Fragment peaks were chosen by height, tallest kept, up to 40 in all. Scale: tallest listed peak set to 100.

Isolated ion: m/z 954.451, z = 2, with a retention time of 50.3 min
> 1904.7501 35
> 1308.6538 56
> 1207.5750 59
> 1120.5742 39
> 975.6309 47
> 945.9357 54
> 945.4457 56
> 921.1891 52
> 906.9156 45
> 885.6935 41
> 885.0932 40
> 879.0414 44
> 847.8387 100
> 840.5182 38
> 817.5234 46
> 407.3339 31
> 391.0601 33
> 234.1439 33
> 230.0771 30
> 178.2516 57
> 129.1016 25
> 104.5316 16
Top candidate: EGIDNATSSNDKNNTLSK
Probability correct: 60%
Neutral mass: 1906.887 Da
Peak annotations:
1207.5750 → y11
945.4457 → precursor-H2O^2
1308.6538 → y12
945.9357 → precursor-NH3^2
1120.5742 → y10
234.1439 → y2
129.1016 → y1-H2O

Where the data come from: Sample conditions: organism: Saccharomyces cerevisiae. The protease here was trypsin. Fragmentation by HCD.